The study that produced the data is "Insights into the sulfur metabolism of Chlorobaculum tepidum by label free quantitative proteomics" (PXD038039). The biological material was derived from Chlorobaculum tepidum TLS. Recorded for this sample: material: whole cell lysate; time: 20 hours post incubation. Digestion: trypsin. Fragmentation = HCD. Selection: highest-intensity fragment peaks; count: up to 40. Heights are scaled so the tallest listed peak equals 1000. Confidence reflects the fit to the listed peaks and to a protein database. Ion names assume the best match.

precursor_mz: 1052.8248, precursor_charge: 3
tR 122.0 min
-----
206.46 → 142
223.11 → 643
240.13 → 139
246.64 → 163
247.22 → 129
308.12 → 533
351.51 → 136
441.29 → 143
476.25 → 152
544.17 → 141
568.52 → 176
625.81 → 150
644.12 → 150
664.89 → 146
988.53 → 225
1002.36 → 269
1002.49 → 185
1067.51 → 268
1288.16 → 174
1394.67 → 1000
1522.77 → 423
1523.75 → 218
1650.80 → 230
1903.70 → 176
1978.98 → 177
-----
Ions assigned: 223.11 -> a2+, 308.12 -> b3+, 1067.51 -> y9+, 1394.67 -> y12+, 1522.77 -> y13+, 1650.80 -> y14+, 1978.98 -> y17+
Best hit: SYGMTTSDATYTNLQKPTENWGVSVSYR [tentative, 60%] or other [tentative, 40%]
Measured neutral mass: 3155.453 Da